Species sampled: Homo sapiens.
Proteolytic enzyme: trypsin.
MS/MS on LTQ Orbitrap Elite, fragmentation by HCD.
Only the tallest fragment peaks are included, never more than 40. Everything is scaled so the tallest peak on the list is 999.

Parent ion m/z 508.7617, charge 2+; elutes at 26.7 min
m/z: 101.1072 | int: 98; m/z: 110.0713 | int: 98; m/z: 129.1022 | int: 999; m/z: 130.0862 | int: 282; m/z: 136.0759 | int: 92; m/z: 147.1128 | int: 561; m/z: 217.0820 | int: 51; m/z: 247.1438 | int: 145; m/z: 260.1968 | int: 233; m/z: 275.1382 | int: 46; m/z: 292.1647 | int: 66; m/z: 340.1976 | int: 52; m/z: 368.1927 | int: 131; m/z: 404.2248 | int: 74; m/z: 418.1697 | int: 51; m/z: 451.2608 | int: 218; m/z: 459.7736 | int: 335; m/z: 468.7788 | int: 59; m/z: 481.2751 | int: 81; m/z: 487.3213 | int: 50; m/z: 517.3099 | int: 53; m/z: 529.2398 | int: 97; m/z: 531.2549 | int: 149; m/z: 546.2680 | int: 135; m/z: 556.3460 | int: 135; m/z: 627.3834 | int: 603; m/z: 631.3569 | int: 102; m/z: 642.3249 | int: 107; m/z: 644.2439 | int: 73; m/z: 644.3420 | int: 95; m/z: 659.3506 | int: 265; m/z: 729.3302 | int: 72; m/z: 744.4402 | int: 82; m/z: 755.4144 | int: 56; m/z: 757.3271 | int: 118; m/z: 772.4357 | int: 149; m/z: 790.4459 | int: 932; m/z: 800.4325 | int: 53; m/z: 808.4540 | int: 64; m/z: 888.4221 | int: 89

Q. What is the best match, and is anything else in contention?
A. KYAS[+79.9663]NLLK
Confidence in the match: very high, 99%

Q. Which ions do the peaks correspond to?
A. a_1 = 101.1072, y_1-H2O = 129.1022, y_1-NH3 = 130.0862, Imm-Y = 136.0759, y_1 = 147.1128, y_2 = 260.1968, b_2-NH3 = 275.1382, b_2 = 292.1647, parent-H3PO4++ = 459.7736, y_4 = 487.3213, b_5-H3PO4 = 546.2680, y_5-H3PO4 = 556.3460, y_6-H3PO4 = 627.3834, b_5 = 644.2439, b_6-H3PO4 = 659.3506, a_6 = 729.3302, b_6 = 757.3271, b_7-H3PO4 = 772.4357, y_7-H3PO4 = 790.4459, y_7 = 888.4221

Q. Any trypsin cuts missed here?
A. 1 skipped, after K1.

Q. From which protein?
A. Segment polarity protein dishevelled homolog DVL-3 (DVL3, Q92997), residues 466 to 473.

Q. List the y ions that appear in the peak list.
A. y1, y2, y4 and y7.

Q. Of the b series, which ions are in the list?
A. b2, b5 and b6.